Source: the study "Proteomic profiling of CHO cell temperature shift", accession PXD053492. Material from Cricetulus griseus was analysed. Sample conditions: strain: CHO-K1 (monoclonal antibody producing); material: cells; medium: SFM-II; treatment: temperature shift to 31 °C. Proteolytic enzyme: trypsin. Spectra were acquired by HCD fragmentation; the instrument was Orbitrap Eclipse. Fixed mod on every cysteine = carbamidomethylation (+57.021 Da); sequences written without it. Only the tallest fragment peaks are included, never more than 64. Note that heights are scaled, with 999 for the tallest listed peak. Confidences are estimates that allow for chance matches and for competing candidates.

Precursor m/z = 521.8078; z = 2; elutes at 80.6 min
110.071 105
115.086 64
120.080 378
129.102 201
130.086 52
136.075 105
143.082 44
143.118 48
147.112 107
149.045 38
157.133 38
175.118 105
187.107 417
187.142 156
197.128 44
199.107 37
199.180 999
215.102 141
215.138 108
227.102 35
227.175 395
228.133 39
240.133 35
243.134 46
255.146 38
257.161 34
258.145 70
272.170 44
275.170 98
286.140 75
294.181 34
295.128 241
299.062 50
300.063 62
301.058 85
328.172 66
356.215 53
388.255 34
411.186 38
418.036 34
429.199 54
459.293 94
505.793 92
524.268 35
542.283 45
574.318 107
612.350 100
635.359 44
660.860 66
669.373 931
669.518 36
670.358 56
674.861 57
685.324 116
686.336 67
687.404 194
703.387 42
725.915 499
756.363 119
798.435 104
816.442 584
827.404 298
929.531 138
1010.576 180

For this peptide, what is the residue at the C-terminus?
K, that is, lysine.

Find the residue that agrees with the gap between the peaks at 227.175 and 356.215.
The gap equals 129.040 and corresponds to glutamate (E), which has a residue mass of 129.043.

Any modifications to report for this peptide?
None to report.

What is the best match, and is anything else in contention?
#1 LLELDALQK	99%

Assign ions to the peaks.
129.102: y_1-H2O, 130.086: y_1-NH3, 147.112: y_1, 199.180: a_2, 227.175: b_2, 257.161: y_2-H2O, 258.145: y_2-NH3, 275.170: y_2, 356.215: b_3, 388.255: y_3, 429.199: internal ELDA, 459.293: y_4, 574.318: y_5, 687.404: y_6, 798.435: y_7-H2O, 816.442: y_7, 929.531: y_8

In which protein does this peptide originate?
CAP-Gly domain-containing linker protein 1 isoform X1 (Clip1, A0A9J7GTR7), residues 772 to 780; the same sequence is also encoded elsewhere (other genes: 2).